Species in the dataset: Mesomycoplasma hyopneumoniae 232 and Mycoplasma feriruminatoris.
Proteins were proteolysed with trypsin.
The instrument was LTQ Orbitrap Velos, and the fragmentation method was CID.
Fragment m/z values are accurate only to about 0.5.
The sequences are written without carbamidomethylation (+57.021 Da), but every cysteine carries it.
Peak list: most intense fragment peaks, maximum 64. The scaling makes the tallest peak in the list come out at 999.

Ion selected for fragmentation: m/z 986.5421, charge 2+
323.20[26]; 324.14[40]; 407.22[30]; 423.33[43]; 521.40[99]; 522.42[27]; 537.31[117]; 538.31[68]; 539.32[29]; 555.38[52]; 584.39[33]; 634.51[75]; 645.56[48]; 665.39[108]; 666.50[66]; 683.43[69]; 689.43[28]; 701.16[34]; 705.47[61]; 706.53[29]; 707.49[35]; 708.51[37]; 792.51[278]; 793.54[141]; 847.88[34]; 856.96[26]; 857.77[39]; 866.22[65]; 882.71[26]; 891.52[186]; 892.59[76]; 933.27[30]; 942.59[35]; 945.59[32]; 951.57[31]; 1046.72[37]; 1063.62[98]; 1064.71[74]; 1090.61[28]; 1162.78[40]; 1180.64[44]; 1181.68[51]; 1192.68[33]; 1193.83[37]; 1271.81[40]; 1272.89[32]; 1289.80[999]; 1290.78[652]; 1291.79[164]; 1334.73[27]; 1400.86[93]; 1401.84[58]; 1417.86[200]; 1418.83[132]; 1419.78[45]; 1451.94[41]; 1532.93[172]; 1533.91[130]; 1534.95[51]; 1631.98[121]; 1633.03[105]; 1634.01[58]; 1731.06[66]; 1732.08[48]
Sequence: QIVVDQPETAVSAINFLK
Match probability: 99%
Formula: C89H146N22O28 | Error: +1.0 ppm | Matched intensity: 80% | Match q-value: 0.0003 | Taxon: Mesomycoplasma hyopneumoniae | Order taken from the database: Q1-I2, E8-V11, F16-K18
Matched peaks:
- 323.20: b(3)-18
- 324.14: b(3)-17
- 407.22: y(3)
- 423.33: b(4)-17
- 521.40: y(4)
- 522.42: y(4)+i
- 537.31: b(5)-18
- 555.38: b(5)
- 634.51: y(5)
- 645.56: y(12)^2
- 665.39: b(6)-18
- 683.43: b(6)
- 705.47: y(6)
- 706.53: y(6)+i
- 792.51: y(7)
- 793.54: y(7)+i
- 866.22: y(16)^2
- 891.52: b(8)-18 or y(8)
- 945.59: y(9)-17
- 1046.72: y(10)-17
- 1063.62: y(10) or b(10)-18
- 1162.78: b(11)-18
- 1180.64: b(11)
- 1192.68: y(11)
- 1271.81: y(12)-18
- 1272.89: y(12)-18+i
- 1289.80: y(12)
- 1290.78: y(12)+i
- 1400.86: y(13)-17
- 1401.84: y(13)-17+i
- 1417.86: y(13)
- 1418.83: y(13)+i
- 1451.94: b(14)
- 1532.93: y(14)
- 1533.91: y(14)+i
- 1631.98: y(15)
- 1633.03: y(15)+i
- 1731.06: y(16)
- 1732.08: y(16)+i